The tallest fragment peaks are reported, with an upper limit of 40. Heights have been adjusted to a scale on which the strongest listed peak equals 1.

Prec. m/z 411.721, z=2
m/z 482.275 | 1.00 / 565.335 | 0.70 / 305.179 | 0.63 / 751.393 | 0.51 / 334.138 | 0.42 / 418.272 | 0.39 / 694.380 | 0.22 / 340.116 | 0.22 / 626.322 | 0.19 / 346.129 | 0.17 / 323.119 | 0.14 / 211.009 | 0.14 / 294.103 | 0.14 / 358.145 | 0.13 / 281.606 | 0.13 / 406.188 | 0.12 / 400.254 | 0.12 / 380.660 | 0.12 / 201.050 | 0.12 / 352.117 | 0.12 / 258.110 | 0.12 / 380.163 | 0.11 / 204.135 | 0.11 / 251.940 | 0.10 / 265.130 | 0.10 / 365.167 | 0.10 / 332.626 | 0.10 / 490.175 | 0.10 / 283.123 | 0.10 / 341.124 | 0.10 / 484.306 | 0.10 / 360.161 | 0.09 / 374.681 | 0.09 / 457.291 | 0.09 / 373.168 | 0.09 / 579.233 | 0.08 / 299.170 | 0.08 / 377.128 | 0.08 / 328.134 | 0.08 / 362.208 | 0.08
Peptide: AGEFLTGK
Posterior probability: 99%
Alternatives: n/a
Modified residues: none
Theoretical neutral mass: 821.4283 Da
Cleavages seen: 6 of 7
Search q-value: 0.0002
Measured neutral mass: 821.427 Da
Stretches of unproven order: G7-K8
Identified fragments:
m/z 204.135: y2
m/z 305.179: y3
m/z 418.272: y4
m/z 565.335: y5
m/z 694.380: y6
m/z 751.393: y7
m/z 258.110: b3
m/z 400.254: y4-H2O
m/z 362.208: int FLT

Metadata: Sampled organism(s): Caulobacter vibrioides NA1000. Conditions of this sample: strain: NA1000; medium: PYE. Digested with trypsin. Data acquired on timsTOF Pro.